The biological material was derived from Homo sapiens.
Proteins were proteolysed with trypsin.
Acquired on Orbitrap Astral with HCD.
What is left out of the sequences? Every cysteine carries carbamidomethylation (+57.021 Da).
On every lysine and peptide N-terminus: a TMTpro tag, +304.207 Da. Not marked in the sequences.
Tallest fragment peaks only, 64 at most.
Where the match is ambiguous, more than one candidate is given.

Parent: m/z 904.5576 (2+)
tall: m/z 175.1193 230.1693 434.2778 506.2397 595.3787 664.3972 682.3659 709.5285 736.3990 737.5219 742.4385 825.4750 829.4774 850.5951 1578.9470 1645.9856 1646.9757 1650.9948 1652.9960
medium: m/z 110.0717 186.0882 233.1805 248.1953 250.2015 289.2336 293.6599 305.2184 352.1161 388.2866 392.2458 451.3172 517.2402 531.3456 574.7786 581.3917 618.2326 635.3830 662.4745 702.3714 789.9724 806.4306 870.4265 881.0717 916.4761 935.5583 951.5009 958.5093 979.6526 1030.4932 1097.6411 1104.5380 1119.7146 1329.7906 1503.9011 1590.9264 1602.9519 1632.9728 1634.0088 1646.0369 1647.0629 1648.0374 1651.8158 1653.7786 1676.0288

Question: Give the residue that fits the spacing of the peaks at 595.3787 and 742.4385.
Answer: A gap of 147.0598 fits phenylalanine (F), residue mass 147.0684.

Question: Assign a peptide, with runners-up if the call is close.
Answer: KIESFGSK
Certainty: 0.99

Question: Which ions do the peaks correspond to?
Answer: 451.3172 y1, 595.3787 y3, 709.5285 a1, 737.5219 b1, 742.4385 y4, 829.4774 y5, 850.5951 b2, 958.5093 y6, 979.6526 b3

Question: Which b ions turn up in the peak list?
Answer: b1, b2 and b3.